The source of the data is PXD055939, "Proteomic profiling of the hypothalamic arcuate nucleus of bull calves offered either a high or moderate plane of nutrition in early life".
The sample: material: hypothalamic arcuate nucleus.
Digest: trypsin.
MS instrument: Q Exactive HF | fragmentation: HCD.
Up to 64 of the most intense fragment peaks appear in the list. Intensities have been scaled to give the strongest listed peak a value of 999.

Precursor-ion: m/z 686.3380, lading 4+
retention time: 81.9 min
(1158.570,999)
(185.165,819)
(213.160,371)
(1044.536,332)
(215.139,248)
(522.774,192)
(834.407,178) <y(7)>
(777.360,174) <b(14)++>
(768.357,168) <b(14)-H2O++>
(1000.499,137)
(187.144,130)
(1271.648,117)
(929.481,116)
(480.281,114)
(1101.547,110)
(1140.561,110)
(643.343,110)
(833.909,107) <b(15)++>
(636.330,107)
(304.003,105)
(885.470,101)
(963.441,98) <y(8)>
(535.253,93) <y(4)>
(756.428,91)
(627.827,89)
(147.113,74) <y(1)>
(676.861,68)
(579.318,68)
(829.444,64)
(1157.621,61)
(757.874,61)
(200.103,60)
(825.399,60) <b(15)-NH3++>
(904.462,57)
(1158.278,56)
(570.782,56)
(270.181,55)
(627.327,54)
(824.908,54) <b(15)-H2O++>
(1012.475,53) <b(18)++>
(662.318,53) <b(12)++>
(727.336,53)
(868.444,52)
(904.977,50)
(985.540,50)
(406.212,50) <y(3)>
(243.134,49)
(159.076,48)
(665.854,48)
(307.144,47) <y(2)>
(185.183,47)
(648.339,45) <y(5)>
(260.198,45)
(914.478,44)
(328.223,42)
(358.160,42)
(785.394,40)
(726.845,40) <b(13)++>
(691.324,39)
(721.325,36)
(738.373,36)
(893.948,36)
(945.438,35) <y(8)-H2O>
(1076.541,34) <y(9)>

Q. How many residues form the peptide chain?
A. 24 amino acid residues.

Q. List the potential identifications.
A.
#1 KPFPINHGETSDETLLEDAIEVC(cam)K: 99%

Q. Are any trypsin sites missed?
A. No missed sites.

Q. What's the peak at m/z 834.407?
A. The ion at m/z 834.407 is y(7), corresponding to the last 7 residues (DAIEVCK), charge 1+.